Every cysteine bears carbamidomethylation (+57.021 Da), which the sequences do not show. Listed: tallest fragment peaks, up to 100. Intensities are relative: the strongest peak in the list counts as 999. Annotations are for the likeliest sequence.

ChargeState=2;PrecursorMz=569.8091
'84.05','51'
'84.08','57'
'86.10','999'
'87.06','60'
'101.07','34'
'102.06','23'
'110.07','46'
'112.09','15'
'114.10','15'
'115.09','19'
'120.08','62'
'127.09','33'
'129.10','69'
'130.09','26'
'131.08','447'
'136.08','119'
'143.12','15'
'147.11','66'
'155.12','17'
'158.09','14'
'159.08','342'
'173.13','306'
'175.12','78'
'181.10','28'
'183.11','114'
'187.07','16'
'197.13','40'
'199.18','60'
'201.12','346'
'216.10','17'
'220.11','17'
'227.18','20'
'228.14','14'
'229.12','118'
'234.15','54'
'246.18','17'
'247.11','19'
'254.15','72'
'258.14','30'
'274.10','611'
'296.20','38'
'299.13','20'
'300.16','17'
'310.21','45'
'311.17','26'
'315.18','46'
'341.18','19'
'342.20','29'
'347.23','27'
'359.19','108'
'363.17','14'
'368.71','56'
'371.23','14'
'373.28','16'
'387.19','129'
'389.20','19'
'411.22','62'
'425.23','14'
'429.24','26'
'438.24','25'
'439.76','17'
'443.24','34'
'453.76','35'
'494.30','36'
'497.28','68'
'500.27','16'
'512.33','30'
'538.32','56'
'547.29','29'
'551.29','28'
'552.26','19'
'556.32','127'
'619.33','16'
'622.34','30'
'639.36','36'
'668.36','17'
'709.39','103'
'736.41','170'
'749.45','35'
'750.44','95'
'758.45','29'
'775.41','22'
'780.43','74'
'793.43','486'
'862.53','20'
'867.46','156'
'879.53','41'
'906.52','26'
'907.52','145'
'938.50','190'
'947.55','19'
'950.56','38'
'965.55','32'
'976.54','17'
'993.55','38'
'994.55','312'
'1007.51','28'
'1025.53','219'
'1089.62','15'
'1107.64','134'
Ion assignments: 147.11 is y1 +K, 234.15 is y2 +S, 347.23 is y3 +I, 494.30 is y4 +F, 709.39 is y6 +SQ, 780.43 is y7 +A, 867.46 is y8 +S, 938.50 is y9 +A, 1025.53 is y10 +S, 201.12 is b2 +IS, 359.19 is b4 +AS, 129.10 is y1-H2O, 130.09 is y1-NH3, 425.23 is y8-H2O++, 1007.51 is y10-H2O, 183.11 is b2-H2O, 254.15 is b3-H2O, 341.18 is b4-H2O, 173.13 is a2, 363.17 is internal SQF, 84.05 is immonium Q-NH3, 84.08 is immonium K-NH3, 86.10 is immonium L/I, 101.07 is immonium Q, 120.08 is immonium F
Putative IDs:
1. ISASASQFISK - 0.99
Modified residues: none; Monoisotopic mass: 1137.6030 Da; Error: +0.6 ppm; Bonds covered: 9 of 10; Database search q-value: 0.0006; Order not fixed by the main ion series: S6-Q7

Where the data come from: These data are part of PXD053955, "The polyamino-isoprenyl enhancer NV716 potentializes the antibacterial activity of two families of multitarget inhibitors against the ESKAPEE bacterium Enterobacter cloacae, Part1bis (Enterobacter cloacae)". Taxon: Enterobacter cloacae. For digestion, trypsin was used. What were the spectra measured on? Q Exactive Plus. The peak lists were processed by MaxQuant, which moves fragments of known charge to their 1+ m/z.